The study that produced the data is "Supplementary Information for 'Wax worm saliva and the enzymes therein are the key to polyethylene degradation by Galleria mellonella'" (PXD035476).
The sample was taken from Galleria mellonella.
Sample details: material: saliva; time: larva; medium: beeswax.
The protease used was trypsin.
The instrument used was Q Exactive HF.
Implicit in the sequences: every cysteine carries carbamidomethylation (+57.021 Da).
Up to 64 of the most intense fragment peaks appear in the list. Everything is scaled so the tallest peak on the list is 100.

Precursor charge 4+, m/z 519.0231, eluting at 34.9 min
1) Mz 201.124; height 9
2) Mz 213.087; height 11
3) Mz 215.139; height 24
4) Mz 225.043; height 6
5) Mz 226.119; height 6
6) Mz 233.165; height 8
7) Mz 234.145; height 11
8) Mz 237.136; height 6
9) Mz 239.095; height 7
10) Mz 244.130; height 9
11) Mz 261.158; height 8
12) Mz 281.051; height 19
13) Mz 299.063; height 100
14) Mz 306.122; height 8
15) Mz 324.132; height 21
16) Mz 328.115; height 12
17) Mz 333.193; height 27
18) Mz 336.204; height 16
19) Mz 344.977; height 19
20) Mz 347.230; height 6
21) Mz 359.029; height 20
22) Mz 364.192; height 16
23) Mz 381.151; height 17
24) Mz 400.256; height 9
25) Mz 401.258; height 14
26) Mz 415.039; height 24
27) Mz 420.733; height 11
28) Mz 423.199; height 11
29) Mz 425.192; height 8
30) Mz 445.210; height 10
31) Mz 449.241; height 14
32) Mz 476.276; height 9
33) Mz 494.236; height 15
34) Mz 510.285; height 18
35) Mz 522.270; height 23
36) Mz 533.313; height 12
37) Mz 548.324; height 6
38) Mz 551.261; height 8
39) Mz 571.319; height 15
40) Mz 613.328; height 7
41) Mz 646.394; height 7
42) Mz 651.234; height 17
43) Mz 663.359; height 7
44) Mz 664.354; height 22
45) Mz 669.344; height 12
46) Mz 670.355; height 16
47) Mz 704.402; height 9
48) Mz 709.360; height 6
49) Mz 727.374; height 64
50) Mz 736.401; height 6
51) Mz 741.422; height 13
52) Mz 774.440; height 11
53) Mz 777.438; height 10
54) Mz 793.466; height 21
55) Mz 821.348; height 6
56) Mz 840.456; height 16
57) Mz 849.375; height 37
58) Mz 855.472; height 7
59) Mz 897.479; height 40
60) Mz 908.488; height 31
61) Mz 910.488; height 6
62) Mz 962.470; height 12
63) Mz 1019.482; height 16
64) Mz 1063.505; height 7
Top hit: TLVVHADPDDLGLGGHELSK (confidence 0.99)
Modifications: none | Error: +4.6 ppm | Matched intensity: 34% | Cleavages seen: 11 of 19 | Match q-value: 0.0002 | From protein: Superoxide dismutase [Cu-Zn] (LOC113511438, A0ABM3MW86)
Ions assigned: 727.374 -> y7; 897.479 -> y9; 215.139 -> b2; 324.132 -> int HAD; 381.151 -> int GGHE; 336.204 -> int VVH; 364.192 -> y7++; 670.355 -> y6; 840.456 -> y8; 449.241 -> y9++; 669.344 -> y13++; 328.115 -> int DPD; 423.199 -> int VHAD; 234.145 -> y2; 420.733 -> y8++; 476.276 -> y4; 1063.505 -> b10; 613.328 -> y5; 709.360 -> y7-H2O; 347.230 -> y3; 736.401 -> b7